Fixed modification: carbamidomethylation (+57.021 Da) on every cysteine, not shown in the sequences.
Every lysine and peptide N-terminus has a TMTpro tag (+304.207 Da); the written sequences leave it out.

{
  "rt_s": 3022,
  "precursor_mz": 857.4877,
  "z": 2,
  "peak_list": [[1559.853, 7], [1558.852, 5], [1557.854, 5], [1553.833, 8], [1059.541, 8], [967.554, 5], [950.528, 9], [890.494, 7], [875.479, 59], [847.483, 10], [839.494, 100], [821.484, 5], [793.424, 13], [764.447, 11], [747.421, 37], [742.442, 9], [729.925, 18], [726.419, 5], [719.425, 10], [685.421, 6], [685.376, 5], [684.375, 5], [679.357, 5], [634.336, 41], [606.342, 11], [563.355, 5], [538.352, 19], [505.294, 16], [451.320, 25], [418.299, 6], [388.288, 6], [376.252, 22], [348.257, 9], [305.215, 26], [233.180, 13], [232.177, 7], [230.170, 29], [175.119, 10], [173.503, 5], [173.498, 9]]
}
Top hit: AEELQPGFSK
Assignment confidence: 99%
Modifications: only the fixed ones
Mass error: +0.8 ppm
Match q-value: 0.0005
Source protein: Regulator of microtubule dynamics protein 3 (Rmdn3, Q66H15)
Protein positions: 410-419
Precursor neutral mass: 1712.961 Da
Explained peaks: whole tag = 305.22; a1 = 348.26; b1 = 376.25; y1 = 451.32; b2 = 505.29; y2 = 538.35; a3 = 606.34; b3 = 634.34; y3 = 685.42; a4 = 719.43; y4 = 742.44; b4 = 747.42; y5-H2O = 821.48; y5 = 839.49; a5 = 847.48; b5 = 875.48; y6-NH3 = 950.53; y6 = 967.55

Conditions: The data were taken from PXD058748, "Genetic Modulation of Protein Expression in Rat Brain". Taxon: Rattus norvegicus. Sample details: material: whole brain. Peptides were generated by digestion with trypsin. The spectra come from Orbitrap Fusion, and fragmentation was by HCD.